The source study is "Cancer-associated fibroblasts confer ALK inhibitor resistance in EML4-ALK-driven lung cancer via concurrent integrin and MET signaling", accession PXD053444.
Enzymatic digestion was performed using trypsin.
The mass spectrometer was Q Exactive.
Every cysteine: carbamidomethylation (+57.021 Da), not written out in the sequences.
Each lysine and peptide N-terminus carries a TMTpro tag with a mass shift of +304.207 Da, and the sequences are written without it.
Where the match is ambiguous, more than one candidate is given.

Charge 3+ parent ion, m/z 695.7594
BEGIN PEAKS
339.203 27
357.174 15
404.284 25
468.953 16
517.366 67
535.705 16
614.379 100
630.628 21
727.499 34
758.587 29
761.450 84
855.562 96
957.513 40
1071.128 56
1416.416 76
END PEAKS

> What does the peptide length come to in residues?
12 residues.

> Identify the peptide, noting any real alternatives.
VLPLQLENIFYK
Probability: 99%

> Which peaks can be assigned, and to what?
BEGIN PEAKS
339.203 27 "internal PLQ"
357.174 15 "internal LEN"
404.284 25 "b1"
468.953 16 "?"
517.366 67 "b2"
535.705 16 "?"
614.379 100 "y2"
630.628 21 "?"
727.499 34 "b4"
758.587 29 "?"
761.450 84 "y3"
855.562 96 "b5"
957.513 40 "?"
1071.128 56 "?"
1416.416 76 "?"
END PEAKS

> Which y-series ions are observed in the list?
y2 and y3.

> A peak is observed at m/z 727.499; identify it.
m/z: 727.499 | Ion: b4 | Description: the first 4 residues (VLPL), charge 1+